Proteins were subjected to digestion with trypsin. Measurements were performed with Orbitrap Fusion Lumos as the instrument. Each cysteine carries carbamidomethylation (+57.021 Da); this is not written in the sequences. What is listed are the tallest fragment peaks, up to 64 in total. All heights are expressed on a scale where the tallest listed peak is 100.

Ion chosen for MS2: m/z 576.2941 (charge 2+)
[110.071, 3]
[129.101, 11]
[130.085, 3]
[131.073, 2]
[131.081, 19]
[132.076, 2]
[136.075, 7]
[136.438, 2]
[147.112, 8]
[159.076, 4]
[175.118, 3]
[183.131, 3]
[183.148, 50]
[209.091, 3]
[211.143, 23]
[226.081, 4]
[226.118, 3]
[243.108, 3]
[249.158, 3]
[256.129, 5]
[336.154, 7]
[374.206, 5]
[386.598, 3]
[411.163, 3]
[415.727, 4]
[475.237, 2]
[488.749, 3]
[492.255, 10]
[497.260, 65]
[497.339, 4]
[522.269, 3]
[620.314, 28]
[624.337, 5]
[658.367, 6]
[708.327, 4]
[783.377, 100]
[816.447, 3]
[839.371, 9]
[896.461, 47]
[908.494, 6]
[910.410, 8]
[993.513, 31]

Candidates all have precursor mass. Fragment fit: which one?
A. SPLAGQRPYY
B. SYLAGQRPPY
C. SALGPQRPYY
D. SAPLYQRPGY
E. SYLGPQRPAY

Final answer: D, SAPLYQRPGY.

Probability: 99%
Identified fragments:
m/z 131.081: a2
m/z 136.075: immonium Y
m/z 159.076: b2
m/z 183.148: internal PL-CO
m/z 211.143: internal PL
m/z 256.129: b3
m/z 336.154: y3
m/z 374.206: internal PLY
m/z 488.749: y8-NH3^2
m/z 492.255: y4
m/z 497.260: y8^2
m/z 620.314: y5
m/z 658.367: internal PLYQR
m/z 783.377: y6
m/z 896.461: y7
m/z 993.513: y8